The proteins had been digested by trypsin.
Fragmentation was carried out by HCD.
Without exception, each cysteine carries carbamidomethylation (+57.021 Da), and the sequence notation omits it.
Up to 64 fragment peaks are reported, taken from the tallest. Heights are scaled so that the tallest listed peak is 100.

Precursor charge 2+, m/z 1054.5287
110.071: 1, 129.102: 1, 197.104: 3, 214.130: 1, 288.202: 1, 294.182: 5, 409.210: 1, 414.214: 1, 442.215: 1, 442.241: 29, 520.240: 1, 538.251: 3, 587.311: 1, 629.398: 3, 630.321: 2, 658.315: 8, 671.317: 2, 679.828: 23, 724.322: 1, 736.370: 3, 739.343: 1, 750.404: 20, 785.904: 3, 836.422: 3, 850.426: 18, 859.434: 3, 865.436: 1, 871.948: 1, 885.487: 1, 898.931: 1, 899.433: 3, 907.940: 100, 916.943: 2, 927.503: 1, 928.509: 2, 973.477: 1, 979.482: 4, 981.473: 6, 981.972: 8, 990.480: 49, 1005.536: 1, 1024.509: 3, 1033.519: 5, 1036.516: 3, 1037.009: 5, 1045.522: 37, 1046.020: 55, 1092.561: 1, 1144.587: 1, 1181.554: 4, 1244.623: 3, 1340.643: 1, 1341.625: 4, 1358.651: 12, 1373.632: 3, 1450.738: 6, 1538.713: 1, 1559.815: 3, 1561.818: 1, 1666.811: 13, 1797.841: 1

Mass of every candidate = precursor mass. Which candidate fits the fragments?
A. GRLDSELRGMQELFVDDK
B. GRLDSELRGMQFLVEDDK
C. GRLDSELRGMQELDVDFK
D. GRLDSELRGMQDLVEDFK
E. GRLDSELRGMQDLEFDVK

It's D: GRLDSELRGMQDLVEDFK. Matched b and y ions: 9 for A, 9 for B, 13 for C, 19 for D and 13 for E.

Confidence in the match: 99%
Assignments:
129.10 y1-H2O+
197.10 b2-NH3+
214.13 b2+
294.18 y2+
409.21 y3+
442.24 b4+
520.24 y4-H2O+
538.25 y4+
630.32 a6+
658.32 b6+
671.32 b12-NH3++
679.83 b12++
736.37 b13++
750.40 y6+
785.90 b14++
850.43 b15++
865.44 y7+
898.93 b16-H2O++
899.43 b16-NH3++
907.94 b16++
927.50 b8+
928.51 b8+ 13C
981.47 b17++
981.97 b17++ 13C
1045.52 parent-H2O++
1046.02 parent-NH3++
1181.55 y10+
1340.64 b12-H2O+
1341.63 b12-NH3+
1358.65 b12+
1450.74 y12+
1666.81 y14+
1797.84 b16-NH3+